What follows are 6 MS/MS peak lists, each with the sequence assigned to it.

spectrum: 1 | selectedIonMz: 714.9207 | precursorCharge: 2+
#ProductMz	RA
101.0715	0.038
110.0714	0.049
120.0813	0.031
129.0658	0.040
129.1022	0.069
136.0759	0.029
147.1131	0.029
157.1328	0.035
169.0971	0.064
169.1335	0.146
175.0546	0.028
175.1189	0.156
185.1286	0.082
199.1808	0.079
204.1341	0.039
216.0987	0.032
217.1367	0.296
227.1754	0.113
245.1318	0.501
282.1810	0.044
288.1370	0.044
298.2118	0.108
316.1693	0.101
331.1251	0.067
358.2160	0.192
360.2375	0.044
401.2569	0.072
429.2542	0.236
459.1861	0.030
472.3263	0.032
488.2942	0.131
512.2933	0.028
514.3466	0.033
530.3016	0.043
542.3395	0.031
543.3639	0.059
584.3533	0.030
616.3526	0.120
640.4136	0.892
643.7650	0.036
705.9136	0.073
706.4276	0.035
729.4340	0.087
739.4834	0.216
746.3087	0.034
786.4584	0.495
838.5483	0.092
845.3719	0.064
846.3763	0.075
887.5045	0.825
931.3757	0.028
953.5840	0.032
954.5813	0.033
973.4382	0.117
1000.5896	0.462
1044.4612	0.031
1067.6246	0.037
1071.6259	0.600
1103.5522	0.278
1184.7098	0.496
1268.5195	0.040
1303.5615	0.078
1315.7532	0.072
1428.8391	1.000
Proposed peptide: LMIALTGLQGAGKR
Posterior probability: 0.99
Modified residues: none; Precursor mass error: -1.0 ppm; Organism: Nematostella vectensis
Assignments: immonium Q 101.0715 | GA internal 129.0658 | IA-28 internal 157.1328 | y1 175.1189 | IA internal 185.1286 | a2 217.1367 | b2 245.1318 | IAL internal 298.2118 | MIA internal 316.1693 | b3 358.2160 | y3 360.2375 | a4 401.2569 | b4 429.2542 | y5 488.2942 | b5 542.3395 | y6 616.3526 | prec-18^2+ 705.9136 | y7 729.4340 | y8 786.4584 | y9 887.5045 | y10 1000.5896 | y11 1071.6259 | y12 1184.7098 | y13 1315.7532 | prec 1428.8391

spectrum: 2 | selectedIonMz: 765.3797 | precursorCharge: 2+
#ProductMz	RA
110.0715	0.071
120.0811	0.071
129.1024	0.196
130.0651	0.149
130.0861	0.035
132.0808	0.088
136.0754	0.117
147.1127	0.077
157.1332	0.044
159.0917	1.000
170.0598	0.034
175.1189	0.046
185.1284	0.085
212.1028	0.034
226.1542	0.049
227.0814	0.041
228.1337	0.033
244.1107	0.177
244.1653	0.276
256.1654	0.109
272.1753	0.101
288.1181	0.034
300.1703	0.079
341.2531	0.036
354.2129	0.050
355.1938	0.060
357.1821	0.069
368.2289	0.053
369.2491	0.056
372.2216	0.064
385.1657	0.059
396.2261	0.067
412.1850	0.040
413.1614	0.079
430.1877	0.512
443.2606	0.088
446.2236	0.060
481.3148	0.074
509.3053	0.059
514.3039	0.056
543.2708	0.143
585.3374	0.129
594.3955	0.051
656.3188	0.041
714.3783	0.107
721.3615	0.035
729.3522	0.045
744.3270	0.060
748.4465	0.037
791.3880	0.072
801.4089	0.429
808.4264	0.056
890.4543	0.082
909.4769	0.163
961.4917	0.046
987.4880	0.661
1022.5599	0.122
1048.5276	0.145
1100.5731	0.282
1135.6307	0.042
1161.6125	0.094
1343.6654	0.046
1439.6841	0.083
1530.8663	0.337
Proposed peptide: WGWLWSEAAAQPK
Posterior probability: 0.99
Modified residues: none; Precursor mass error: -0.9 ppm; Organism: Nematostella vectensis
Assignments: y1-18 129.1024 | y1-17 130.0861 | y1 147.1127 | immonium W 159.0917 | y2-18 226.1542 | b2 244.1107 | y2 244.1653 | WL-28 internal 272.1753 | SEA internal 288.1181 | WL internal 300.1703 | y3-18 354.2129 | y3-17 355.1938 | y3 372.2216 | b3 430.1877 | y4 443.2606 | b4 543.2708 | y6 585.3374 | y7 714.3783 | b5 729.3522 | y8 801.4089 | y9 987.4880 | y10 1100.5731 | y12 1343.6654

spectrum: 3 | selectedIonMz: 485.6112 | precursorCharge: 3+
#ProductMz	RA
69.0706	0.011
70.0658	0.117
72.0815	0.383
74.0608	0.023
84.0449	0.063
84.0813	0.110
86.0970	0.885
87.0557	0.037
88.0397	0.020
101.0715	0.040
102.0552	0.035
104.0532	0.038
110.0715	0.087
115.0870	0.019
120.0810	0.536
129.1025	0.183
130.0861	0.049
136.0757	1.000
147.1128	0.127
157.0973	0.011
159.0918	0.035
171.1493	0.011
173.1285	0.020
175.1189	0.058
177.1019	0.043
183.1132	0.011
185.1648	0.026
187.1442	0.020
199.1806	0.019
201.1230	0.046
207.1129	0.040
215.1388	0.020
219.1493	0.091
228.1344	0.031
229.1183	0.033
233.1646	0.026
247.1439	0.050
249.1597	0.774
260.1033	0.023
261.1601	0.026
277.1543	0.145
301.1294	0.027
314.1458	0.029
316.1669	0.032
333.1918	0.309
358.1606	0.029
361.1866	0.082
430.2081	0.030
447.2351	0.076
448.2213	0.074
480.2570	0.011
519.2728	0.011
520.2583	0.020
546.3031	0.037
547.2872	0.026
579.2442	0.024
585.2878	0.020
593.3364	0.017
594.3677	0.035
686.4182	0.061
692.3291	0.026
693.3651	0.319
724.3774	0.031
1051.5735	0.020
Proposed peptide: VEELNLAANQLLK
Posterior probability: 0.95
Modified residues: none; Precursor mass error: -1.6 ppm; Organism: Nematostella vectensis
Assignments: immonium V 72.0815 | y1^2+ 74.0608 | immonium E-18 84.0449 | immonium K-17 84.0813 | immonium L/I 86.0970 | immonium N 87.0557 | immonium Q 101.0715 | immonium E 102.0552 | y1-18 129.1025 | y1-17 130.0861 | y1 147.1128 | y3^2+ 187.1442 | a2 201.1230 | b2 229.1183 | ANQ internal 314.1458 | b3 358.1606 | b5 585.2878 | y6 686.4182

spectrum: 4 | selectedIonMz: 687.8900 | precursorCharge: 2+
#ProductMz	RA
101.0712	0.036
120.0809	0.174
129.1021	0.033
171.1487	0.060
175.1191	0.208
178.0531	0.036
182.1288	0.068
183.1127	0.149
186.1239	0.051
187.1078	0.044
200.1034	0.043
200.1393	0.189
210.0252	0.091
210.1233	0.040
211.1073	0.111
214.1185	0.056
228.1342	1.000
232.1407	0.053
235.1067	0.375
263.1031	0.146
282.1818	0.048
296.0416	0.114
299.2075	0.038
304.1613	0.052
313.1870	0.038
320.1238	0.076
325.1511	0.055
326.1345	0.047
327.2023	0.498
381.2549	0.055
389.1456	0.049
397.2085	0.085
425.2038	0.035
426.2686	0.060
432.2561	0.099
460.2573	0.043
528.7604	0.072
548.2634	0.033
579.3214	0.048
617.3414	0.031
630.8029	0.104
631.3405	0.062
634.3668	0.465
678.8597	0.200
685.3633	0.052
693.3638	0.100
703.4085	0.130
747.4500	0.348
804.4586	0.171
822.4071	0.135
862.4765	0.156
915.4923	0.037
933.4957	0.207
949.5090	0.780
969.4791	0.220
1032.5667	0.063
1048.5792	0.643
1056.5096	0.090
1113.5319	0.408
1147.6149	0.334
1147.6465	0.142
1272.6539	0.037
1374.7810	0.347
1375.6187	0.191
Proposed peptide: LNVVSDIPFSKR
Posterior probability: 0.99
Modified residues: none; Precursor mass error: -0.9 ppm; Organism: Nematostella vectensis
Assignments: immonium F 120.0809 | y1 175.1191 | NV-28 internal 186.1239 | VS internal 187.1078 | a2 200.1393 | b2-18 210.1233 | b2-17 211.1073 | NV internal 214.1185 | b2 228.1342 | FS internal 235.1067 | a3 299.2075 | NVV internal 313.1870 | b3 327.2023 | b4 426.2686 | PFSK internal 460.2573 | y5-17 617.3414 | y5 634.3668 | y6 747.4500 | y7 862.4765 | y8 949.5090 | y9 1048.5792 | y10 1147.6465 | prec 1374.7810

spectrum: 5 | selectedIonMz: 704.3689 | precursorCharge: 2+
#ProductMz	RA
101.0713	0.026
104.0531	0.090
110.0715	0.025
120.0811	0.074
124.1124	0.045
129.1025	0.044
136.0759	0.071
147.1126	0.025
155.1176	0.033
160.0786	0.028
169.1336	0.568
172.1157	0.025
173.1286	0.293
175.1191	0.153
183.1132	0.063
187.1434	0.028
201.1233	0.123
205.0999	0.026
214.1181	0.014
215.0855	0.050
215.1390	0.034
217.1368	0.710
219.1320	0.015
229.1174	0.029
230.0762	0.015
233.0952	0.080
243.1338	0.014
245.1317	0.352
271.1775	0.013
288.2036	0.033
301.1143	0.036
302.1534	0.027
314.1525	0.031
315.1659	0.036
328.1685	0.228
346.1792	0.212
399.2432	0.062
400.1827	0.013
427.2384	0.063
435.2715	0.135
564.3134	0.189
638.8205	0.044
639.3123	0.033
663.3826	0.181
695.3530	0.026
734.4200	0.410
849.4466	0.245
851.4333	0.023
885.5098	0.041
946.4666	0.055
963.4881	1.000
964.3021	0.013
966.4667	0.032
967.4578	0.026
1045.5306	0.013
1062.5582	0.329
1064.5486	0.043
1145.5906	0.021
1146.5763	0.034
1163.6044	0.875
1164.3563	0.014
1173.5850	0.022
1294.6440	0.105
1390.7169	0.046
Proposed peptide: IMTVNDAVEFLR
Posterior probability: 0.99
Modified residues: none; Precursor mass error: +0.3 ppm; Organism: Nematostella vectensis
Assignments: immonium M 104.0531 | immonium F 120.0811 | TV-28 internal 173.1286 | y1 175.1191 | TV-18 internal 183.1132 | TV internal 201.1233 | MT-28 internal 205.0999 | VN internal 214.1181 | MT-18 internal 215.0855 | a2 217.1368 | VE internal 229.1174 | ND internal 230.0762 | MT internal 233.0952 | b2 245.1317 | y2-17 271.1775 | y2 288.2036 | NDA internal 301.1143 | TVN internal 315.1659 | b3-18 328.1685 | b3 346.1792 | VNDA internal 400.1827 | b4-18 427.2384 | y3 435.2715 | y4 564.3134 | y11-18^2+ 638.8205 | y11-17^2+ 639.3123 | y5 663.3826 | y6 734.4200 | y7 849.4466 | y8-17 946.4666 | y8 963.4881 | y9-17 1045.5306 | y9 1062.5582 | y10-18 1145.5906 | y10-17 1146.5763 | y10 1163.6044 | y11 1294.6440

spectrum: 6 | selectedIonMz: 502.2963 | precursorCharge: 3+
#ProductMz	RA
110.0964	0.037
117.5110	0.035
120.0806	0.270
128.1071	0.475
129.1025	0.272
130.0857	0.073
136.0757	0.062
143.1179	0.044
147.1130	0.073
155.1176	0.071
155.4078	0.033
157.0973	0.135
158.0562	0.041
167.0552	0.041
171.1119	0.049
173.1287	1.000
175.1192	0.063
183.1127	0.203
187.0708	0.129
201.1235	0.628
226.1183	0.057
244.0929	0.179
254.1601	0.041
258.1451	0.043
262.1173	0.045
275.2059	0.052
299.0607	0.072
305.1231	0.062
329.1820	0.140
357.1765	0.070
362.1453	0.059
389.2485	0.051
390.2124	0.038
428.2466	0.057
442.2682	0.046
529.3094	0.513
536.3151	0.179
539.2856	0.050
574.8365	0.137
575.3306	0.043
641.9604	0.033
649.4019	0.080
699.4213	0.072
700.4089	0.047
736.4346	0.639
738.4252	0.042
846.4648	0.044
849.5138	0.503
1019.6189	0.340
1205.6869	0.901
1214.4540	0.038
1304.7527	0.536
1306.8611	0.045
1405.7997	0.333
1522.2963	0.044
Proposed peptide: VTVGEGLLSLFNKK
Posterior probability: 0.99
Modified residues: none; Precursor mass error: +0.7 ppm; Organism: Nematostella vectensis
Assignments: immonium F 120.0806 | y1-18 129.1025 | y1-17 130.0857 | GL-28 internal 143.1179 | y1 147.1130 | VG internal 157.0973 | GL internal 171.1119 | a2 173.1287 | b2-18 183.1127 | GE internal 187.0708 | b2 201.1235 | GEG internal 244.0929 | TVG internal 258.1451 | FN internal 262.1173 | y2 275.2059 | GEGL internal 357.1765 | y3 389.2485 | FNK internal 390.2124 | y4 536.3151 | y10^2+ 574.8365 | y5 649.4019 | y6 736.4346 | y7 849.5138 | y9 1019.6189 | y11 1205.6869 | y12 1304.7527 | y13 1405.7997

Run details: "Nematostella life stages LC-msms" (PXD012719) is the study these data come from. The material is from Nematostella vectensis. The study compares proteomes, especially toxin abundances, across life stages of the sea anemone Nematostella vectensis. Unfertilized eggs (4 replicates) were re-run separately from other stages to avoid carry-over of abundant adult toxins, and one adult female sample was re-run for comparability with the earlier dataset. Peptides were produced with trypsin as the protease. Instrument = Q Exactive. Note that fragments of known charge are reported as if singly charged.